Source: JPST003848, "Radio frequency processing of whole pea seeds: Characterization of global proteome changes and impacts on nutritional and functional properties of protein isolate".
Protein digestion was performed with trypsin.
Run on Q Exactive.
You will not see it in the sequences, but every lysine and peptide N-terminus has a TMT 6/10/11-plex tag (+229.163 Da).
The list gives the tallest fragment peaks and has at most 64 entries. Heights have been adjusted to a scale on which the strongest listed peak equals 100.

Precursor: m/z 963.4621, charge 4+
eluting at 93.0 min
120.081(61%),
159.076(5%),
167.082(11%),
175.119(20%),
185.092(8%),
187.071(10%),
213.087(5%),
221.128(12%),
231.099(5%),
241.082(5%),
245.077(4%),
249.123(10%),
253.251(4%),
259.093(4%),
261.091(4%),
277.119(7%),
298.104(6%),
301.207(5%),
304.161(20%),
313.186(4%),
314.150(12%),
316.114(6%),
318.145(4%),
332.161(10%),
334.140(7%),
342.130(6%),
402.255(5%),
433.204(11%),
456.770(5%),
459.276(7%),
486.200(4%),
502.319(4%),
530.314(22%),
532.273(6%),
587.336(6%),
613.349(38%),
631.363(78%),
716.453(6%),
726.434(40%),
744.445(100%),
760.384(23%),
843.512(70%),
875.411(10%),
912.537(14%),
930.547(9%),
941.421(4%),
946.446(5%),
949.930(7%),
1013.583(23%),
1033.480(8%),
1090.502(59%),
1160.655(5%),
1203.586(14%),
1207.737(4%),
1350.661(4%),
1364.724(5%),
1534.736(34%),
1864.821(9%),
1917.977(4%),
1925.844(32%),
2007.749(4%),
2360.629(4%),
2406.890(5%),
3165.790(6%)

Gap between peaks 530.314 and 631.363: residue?
The residue mass of threonine (T) is 101.048, which matches the gap of 101.049.

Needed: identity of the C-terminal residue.
Arginine, i.e. R.

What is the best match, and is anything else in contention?
* ATGATLVSTFADMEGEETFEPSFLGSADEVVEER (0.99)

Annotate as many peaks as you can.
b6 744.45
b5 631.36
b7 843.51
F immonium 120.08
y10 1090.50
b6-H2O 726.43
b5-H2O 613.35
y14 1534.74
y6 760.38
b9-H2O 1013.58
b4 530.31
y2 304.16
y1 175.12
y11 1203.59
b8-H2O 912.54
internal TF-CO 221.13
internal PSF-H2O 314.15
internal PS-H2O 167.08
y3 433.20
internal TF 249.12
internal AD 187.07
internal PSF 332.16
y7 875.41
b8 930.55
y9 1033.48
internal PS 185.09
internal FAD 334.14
internal FE 277.12
b3 459.28
y4 532.27
internal EGE 316.11
internal EGE-H2O 298.10
a6 716.45
internal EE-H2O 241.08
internal ET 231.10
b2 402.26
y8 946.45
internal ET-H2O 213.09
b10-H2O 1160.66
b12 1364.72
internal TG 159.08
b1 301.21
a4 502.32
internal ME 261.09
internal DE 245.08
internal EE 259.09
y12 1350.66

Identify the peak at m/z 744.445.
You are looking at b6 at m/z 744.445, which corresponds to the first 6 residues (ATGATL), charge 1+.

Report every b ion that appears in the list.
b1, b2, b3, b4, b5, b6, b7, b8 and b12.

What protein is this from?
T-complex protein 1 subunit alpha, variant 2 (KIW84_022676, A0A9D4YD30, Pisum sativum), residues 20 to 53.

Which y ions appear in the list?
y1, y2, y3, y4, y6, y7, y8, y9, y10, y11, y12 and y14.